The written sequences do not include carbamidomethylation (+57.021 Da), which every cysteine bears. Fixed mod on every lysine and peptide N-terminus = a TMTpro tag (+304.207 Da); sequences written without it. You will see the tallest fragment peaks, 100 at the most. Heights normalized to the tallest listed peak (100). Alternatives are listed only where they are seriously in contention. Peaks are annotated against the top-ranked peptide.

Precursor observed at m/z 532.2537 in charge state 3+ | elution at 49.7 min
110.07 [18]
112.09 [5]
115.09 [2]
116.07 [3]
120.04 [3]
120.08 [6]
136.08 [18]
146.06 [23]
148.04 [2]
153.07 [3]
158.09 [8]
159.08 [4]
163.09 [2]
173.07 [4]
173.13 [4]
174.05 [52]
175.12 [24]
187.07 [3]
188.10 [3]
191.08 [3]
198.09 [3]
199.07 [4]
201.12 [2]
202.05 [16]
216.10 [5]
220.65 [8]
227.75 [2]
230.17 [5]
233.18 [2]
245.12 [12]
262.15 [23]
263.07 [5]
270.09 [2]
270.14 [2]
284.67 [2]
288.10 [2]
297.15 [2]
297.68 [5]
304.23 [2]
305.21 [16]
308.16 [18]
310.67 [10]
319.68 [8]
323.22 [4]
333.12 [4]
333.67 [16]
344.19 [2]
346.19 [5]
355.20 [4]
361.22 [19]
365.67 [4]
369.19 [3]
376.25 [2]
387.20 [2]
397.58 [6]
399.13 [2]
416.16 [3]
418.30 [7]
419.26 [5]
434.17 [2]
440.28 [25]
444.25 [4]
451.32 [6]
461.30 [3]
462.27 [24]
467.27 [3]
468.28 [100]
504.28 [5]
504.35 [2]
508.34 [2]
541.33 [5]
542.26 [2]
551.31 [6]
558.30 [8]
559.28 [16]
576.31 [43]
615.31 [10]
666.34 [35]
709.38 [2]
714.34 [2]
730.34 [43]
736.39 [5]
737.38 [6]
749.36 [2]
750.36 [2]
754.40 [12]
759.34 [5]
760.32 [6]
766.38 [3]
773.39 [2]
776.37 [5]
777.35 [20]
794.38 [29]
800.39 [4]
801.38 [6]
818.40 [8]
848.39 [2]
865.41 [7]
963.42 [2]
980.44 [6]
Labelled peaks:
  112.09 R-17 immonium
  136.08 Y immonium
  158.09 y1-17
  159.08 DA-28 internal
  173.13 TV-28 internal
  175.12 y1
  187.07 DA internal
  188.10 NT-28 internal
  198.09 NT-18 internal
  201.12 TV internal
  216.10 NT internal
  245.12 y2-17
  262.15 y2
  263.07 M[Oxidation]D internal
  305.21 tag ion
  333.12 W[Dioxidation]N internal
  344.19 y3-17
  361.22 y3
  416.16 W[Dioxidation]NT-18 internal
  434.17 W[Dioxidation]NT internal
  440.28 a1
  444.25 y4-18
  462.27 y4
  468.28 b1
  551.31 b2-64
  558.30 y5-18
  559.28 y5-17
  576.31 y5
  615.31 b2
  666.34 b3-64
  730.34 b3
  737.38 b4-64
  773.39 a4
  776.37 y6-18
  777.35 y6-17
  794.38 y6
  801.38 b4
  848.39 y7-17
  865.41 y7
  963.42 y8-17
  980.44 y8
Putative peptide: YM[Oxidation]DAW[Dioxidation]NTVSR [highly likely, 90%]
Modifications: oxidation on M2 and dioxidation on W5
Formula: C62[13C]7H104N16[15N]2O23S
Calculated monoisotopic mass: 1593.7418 Da
Mass error: -1.6 ppm
Intensity explained: 61%
Bonds covered: 9 of 9
Protein: Mitochondrial import inner membrane translocase subunit Tim13 (TIMM13, Q9Y5L4)
Residues: 73-82

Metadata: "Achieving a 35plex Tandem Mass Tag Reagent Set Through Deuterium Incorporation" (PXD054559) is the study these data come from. Derived from Homo sapiens. Sample details: material: cells. Enzymatic digestion was performed using trypsin. Method used for fragmentation: HCD.